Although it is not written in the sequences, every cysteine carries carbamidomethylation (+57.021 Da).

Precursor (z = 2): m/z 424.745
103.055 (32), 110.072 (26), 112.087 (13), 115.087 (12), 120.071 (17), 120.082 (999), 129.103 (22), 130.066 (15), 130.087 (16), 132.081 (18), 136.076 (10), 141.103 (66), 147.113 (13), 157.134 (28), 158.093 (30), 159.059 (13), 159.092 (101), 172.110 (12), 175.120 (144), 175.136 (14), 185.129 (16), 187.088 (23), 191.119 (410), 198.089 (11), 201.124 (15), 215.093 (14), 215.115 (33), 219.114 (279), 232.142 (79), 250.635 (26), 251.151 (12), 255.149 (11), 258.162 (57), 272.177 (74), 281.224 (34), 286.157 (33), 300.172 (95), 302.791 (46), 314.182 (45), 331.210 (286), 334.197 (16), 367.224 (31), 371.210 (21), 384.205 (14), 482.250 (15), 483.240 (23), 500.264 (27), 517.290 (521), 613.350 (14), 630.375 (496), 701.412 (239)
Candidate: FALWVGR [99%]
Elemental formula: C42H61N11O8; Intensity explained: 87%; Cleavages seen: 6 of 6; Observed mass: 847.475 Da; Stretches of unproven order: none
Fragment matches:
  175.120 y1
  232.142 y2
  331.210 y3
  517.290 y4
  630.375 y5
  701.412 y6
  219.114 b2
  158.093 y1-NH3
  215.115 y2-NH3
  250.635 y4-NH3++
  613.350 y5-NH3
  500.264 b4-H2O
  191.119 a2
  157.134 int AL-CO
  185.129 int AL
  258.162 int WV-CO
  272.177 int LW-CO
  286.157 int WV
  300.172 int LW
  371.210 int ALW
  112.087 imm. R-NH3
  120.082 imm. F
  159.092 imm. W

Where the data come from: Species listed for the study: Mus musculus and Rattus norvegicus. Peptides were generated by digestion with trypsin. The experiment used HCD for fragmentation.